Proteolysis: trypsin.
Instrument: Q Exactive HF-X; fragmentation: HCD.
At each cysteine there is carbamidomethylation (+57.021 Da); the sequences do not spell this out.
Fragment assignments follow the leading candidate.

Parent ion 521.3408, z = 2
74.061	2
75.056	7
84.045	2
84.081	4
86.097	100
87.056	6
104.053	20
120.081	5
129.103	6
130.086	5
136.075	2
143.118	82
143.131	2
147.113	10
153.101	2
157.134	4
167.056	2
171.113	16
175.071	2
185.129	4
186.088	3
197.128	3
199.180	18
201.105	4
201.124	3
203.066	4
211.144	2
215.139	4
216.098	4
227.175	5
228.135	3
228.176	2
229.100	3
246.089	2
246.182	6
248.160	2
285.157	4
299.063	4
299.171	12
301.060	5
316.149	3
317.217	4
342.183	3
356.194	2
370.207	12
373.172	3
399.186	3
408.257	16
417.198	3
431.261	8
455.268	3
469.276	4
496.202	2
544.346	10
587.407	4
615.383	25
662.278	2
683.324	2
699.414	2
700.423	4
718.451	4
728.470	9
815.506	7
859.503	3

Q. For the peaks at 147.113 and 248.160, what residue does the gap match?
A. They sit 101.047 apart, and that matches threonine (T) (residue mass 101.048).

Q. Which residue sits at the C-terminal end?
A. Lysine, written K.

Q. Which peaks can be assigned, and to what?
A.
* 86.097 = Imm-L/I
* 104.053 = Imm-M
* 199.180 = a2
* 408.257 = y7++
* 147.113 = y1
* 815.506 = y7
* 129.103 = y1-H2O
* 227.175 = b2
* 130.086 = y1-NH3
* 587.407 = y5
* 84.081 = Imm-K-NH3
* 718.451 = y6
* 455.268 = b4
* 342.183 = internal LPM
* 74.061 = Imm-T
* 248.160 = y2

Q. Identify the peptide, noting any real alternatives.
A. LLPMLLLTK
Certainty: very high